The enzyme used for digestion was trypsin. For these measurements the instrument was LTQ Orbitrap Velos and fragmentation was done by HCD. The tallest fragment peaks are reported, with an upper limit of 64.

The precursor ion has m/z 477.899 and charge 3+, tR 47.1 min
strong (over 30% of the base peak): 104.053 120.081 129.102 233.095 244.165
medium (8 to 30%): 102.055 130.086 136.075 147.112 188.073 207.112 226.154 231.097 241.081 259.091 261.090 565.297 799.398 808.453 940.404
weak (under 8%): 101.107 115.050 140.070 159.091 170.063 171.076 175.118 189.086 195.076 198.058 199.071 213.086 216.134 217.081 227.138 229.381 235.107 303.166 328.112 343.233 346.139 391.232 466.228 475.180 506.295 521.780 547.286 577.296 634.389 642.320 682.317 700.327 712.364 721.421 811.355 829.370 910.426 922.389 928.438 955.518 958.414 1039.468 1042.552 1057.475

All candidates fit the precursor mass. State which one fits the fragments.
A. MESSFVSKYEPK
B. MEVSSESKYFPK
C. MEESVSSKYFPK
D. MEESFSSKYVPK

D.

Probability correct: 99%
Ion assignments: 147.11 (y1) | 244.17 (y2) | 343.23 (y3) | 506.30 (y4) | 634.39 (y5) | 721.42 (y6) | 808.45 (y7) | 955.52 (y8) | 1042.55 (y9) | 521.78 (y9^2) | 261.09 (b2) | 129.10 (y1-H2O) | 130.09 (y1-NH3) | 226.15 (y2-H2O) | 227.14 (y2-NH3) | 577.30 (y10-H2O^2) | 233.10 (a2) | 189.09 (internal ES-CO) | 199.07 (internal ES-H2O) | 207.11 (internal SF-CO) | 216.13 (internal SK) | 217.08 (internal ES) | 231.10 (internal EE-CO) | 235.11 (internal SF) | 241.08 (internal EE-H2O) | 259.09 (internal EE) | 303.17 (internal SSK) | 391.23 (internal KYV) | 466.23 (internal SSKY) | 101.11 (immonium K) | 102.06 (immonium E) | 104.05 (immonium M) | 120.08 (immonium F) | 136.08 (immonium Y)